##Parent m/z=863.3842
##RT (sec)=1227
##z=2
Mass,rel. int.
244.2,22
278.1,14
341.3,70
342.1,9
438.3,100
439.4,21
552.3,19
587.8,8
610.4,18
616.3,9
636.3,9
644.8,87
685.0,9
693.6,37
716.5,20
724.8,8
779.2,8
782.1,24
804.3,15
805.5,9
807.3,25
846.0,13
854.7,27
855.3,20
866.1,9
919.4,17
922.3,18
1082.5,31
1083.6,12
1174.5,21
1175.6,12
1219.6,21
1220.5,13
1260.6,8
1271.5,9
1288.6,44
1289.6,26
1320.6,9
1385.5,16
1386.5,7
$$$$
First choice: YNQTHYDHDNPPPK (prob. 99%)
PTMs: none
Matched intensity: 89%
Backbone bonds with an ion: 11 of 13
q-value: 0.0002
Residues the ladder does not order: H8-D9, P13-K14
Ions assigned: {"y2": 244.2, "b2": 278.1, "y3": 341.3, "y4": 438.3, "y4 M+1": 439.4, "y5": 552.3, "b9²⁺": 587.8, "y10²⁺": 610.4, "a5": 616.3, "b10²⁺": 644.8, "b11²⁺": 693.6, "y12²⁺": 724.8, "a6": 779.2, "y13²⁺": 782.1, "y7": 804.3, "y7 M+1": 805.5, "b6": 807.3, "parent-H2O²⁺": 854.7, "y8": 919.4, "b7": 922.3, "y9": 1082.5, "y9 M+1": 1083.6, "b9": 1174.5, "b9 M+1": 1175.6, "y10": 1219.6, "y10 M+1": 1220.5, "b10-NH3": 1271.5, "b10": 1288.6, "b10 M+1": 1289.6, "y11": 1320.6, "b11": 1385.5, "b11 M+1": 1386.5}

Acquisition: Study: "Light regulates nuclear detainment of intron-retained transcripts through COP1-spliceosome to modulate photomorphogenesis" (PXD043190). The origin of the sample is Arabidopsis thaliana. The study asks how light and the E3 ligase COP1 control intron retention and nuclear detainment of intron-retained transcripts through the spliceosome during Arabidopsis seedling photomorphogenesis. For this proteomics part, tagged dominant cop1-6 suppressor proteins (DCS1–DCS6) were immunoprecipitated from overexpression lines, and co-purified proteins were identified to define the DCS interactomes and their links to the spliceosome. The sample: genotype: DCS6 overexpression (YFP tag); treatment: immunoprecipitation bait DCS6 (YFP tag). Protease used: trypsin. Instrument = Orbitrap Fusion; fragmentation = HCD. Fragment m/z values are accurate only to about 0.5.